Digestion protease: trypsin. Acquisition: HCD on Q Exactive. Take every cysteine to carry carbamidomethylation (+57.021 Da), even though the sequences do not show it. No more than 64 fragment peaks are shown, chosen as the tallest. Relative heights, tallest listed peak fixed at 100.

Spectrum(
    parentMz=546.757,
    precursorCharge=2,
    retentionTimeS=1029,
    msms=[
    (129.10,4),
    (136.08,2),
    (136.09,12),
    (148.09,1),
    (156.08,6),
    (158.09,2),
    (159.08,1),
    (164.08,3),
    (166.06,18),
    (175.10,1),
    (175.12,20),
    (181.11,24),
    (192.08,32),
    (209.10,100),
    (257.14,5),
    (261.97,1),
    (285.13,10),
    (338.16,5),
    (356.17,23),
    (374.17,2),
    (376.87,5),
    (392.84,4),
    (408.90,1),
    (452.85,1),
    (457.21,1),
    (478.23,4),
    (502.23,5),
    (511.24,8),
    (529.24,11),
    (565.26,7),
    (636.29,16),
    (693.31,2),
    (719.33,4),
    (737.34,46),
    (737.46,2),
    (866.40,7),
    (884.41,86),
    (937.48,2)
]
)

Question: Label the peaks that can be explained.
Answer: 158.09 = y1-NH3, 159.08 = internal AS, 175.12 = y1, 181.11 = a2, 209.10 = b2, 257.14 = internal HF-CO, 285.13 = internal HF, 338.16 = b3-H2O, 356.17 = b3, 374.17 = y3-NH3, 457.21 = b4, 478.23 = y4, 502.23 = y9-H2O++, 511.24 = y9++, 565.26 = y5, 636.29 = y6, 719.33 = y7-H2O, 737.34 = y7, 866.40 = y8-H2O, 884.41 = y8

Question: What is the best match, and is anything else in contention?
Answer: AHFTASSSER
Conf.: near certain, 99%
Next best: none

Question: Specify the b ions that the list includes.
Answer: b2, b3 and b4.

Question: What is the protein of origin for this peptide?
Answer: Large ribosomal subunit protein uL24z (RPL26A, P51414), residues 17 to 26.

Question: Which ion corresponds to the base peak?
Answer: Peak m/z 209.10 -> b2: the first 2 residues (AH), charge 1+.